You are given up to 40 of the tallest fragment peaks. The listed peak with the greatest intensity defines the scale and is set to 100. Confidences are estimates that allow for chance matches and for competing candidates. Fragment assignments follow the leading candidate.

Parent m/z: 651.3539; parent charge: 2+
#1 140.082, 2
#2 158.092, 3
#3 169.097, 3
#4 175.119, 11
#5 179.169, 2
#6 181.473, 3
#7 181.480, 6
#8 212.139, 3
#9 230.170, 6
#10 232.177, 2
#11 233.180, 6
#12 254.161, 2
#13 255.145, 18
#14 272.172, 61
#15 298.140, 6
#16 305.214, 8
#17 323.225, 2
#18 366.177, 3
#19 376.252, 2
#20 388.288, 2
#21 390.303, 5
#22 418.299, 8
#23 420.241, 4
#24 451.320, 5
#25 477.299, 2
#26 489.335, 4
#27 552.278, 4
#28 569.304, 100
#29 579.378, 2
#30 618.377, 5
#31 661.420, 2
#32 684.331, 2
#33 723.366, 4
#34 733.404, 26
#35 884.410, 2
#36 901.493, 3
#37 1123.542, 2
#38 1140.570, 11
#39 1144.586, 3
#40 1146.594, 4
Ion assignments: 175.119 is y1; 272.172 is y2; 569.304 is y5; 684.331 is y6; 884.410 is y8; 418.299 is b1; 489.335 is b2; 618.377 is b3; 733.404 is b4; 901.493 is b6; 158.092 is y1-NH3; 254.161 is y2-H2O; 255.145 is y2-NH3; 552.278 is y5-NH3; 390.303 is a1; 169.097 is internal PA; 298.140 is internal PAE; 305.214 is tag ion
Assignment: [TMTpro]-LAEDPAEPR
Estimated probability: 99%
Could also be: nothing close
Molecular formula: C50[13C]7H93N13[15N]2O19 | Precursor mass error: -1.2 ppm | Matched intensity: 77% | Cleavages seen: 7 of 8 | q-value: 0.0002 | Measured neutral mass: 1300.693 Da | Order not shown by the fragments: P5-A6

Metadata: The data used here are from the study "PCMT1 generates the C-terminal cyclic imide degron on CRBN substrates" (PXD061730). The study's record names Homo sapiens and Mus musculus. Enzymatic digestion was performed using trypsin. Note that the data were acquired on Orbitrap Eclipse with HCD fragmentation.